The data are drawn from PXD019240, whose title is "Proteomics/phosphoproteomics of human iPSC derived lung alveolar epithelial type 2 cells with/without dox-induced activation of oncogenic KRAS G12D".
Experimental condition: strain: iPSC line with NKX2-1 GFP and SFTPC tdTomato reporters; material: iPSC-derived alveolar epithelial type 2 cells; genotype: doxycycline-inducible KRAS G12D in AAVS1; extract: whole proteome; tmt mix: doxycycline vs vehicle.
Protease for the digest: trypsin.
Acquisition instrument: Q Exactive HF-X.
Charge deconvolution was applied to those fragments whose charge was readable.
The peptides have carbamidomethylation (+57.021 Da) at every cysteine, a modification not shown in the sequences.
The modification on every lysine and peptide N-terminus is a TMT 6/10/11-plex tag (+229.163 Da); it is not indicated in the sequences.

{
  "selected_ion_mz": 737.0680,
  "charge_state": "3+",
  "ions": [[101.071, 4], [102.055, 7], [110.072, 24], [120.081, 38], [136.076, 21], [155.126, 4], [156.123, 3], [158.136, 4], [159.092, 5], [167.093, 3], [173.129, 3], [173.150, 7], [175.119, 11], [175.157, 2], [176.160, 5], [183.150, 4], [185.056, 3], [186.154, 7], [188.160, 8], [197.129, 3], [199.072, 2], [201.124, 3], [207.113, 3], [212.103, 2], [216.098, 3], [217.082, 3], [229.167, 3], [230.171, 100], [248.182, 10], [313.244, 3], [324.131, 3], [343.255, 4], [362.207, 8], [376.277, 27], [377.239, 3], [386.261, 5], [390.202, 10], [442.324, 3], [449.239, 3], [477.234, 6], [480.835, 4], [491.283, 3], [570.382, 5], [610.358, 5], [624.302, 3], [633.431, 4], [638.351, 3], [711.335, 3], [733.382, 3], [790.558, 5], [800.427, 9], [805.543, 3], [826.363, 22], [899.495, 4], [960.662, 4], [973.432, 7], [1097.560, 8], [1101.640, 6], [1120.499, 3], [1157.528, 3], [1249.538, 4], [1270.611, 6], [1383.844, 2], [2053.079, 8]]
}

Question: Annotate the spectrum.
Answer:
376.28,y1
790.56,y3
960.66,y5
480.84,y5 2+
1383.84,y8
390.20,b1
477.23,b2
624.30,b3
711.34,b4
826.36,b5
973.43,b6
1120.50,b7
1249.54,b8
362.21,a1
449.24,a2
102.06,imm(E)
120.08,imm(F)
230.17,cleaved tag

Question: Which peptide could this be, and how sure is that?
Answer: CSFSDFFEGIGKK, secure, 99%

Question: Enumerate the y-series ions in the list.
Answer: y1, y3, y5 and y8.

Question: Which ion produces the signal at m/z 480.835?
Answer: The ion y5 2+ accounts for m/z 480.835: the last 5 residues (GIGKK), charge 2+.